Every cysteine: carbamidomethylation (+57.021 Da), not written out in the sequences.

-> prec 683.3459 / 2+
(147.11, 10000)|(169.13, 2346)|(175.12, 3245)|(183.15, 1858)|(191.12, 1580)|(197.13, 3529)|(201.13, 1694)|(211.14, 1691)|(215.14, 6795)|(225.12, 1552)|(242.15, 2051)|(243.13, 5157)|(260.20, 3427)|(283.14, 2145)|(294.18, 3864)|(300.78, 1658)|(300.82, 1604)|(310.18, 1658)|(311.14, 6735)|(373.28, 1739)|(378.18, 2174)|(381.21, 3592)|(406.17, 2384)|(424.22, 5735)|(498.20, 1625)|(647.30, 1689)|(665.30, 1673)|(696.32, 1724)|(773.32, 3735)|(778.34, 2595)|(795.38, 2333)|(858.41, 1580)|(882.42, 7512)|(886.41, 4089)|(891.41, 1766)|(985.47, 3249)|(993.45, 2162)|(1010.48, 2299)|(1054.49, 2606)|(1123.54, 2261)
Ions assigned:
ion	m/z
y1	147.11
a2	215.14
b2-H2O	225.12
b2	243.13
y2	310.18
y5	696.32
y6	795.38
y7	882.42
y8-NH3	993.45
y8	1010.48
Best match: ELLQSVEEQYK, probability 0.99
Chemical formula: C60H96N14O22; Calculated mass: 1364.6824 Da; Intensity explained: 34%; Protein's organism: Rattus norvegicus; Measured neutral mass: 1364.677 Da; Order not fixed by the main ion series: E1-L2, E7-Q9

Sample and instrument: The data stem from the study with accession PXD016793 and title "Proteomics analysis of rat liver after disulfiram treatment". Sample from Rattus norvegicus. Liver homogenized in sodium deoxycholate buffer, reduced/alkylated (TCEP, chloroacetamide), trypsin digested, SDB-RPS StageTip cleanup; nanoLC C18 120 min gradient, Q Exactive HF-X DDA top20 HCD positive mode; MaxQuant LFQ. Conditions of this sample: strain: Sprague-Dawley; material: liver; treatment: none (standard diet alone); dose: 0 mg/kg body weight; medium: standard diet; time: 12 weeks. Peptides were generated by digestion with trypsin. The peptide ions were fragmented by HCD.